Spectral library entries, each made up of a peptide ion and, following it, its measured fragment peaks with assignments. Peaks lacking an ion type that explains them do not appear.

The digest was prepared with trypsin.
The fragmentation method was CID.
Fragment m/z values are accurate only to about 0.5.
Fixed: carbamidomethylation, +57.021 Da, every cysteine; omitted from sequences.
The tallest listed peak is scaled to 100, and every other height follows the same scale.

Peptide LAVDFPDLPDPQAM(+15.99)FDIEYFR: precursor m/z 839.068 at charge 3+
322.2 = 27 "y2"
399.3 = 9 "b4"
485.3 = 66 "y3"
486.3 = 18 "y3 13C"
495.4 = 7 "y7(2+)"
546.3 = 61 "b5"
547.3 = 15 "b5 13C"
614.3 = 45 "y4"
615.3 = 11 "y4 13C"
655.1 = 16 "b12(2+)"
690.5 = 49 "b13(2+)"
717.0 = 31 "y11(2+)"
727.4 = 21 "y5"
758.4 = 18 "b7"
823.0 = 88 "y13(2+)"
842.4 = 22 "y6"
843.3 = 14 "y6 13C"
871.5 = 100 "b8"
872.5 = 42 "b8 13C"
985.6 = 60 "y16(2+)"
989.5 = 46 "y7"
990.6 = 33 "y7 13C"
1083.6 = 31 "b10"
1084.5 = 17 "b10 13C"
1116.6 = 9 "y18(2+)"
1207.6 = 8 "y9"
1308.7 = 7 "b12"
1309.7 = 7 "b12 13C"
1379.7 = 8 "b13"
1380.9 = 8 "b13 13C"
Match confidence: confident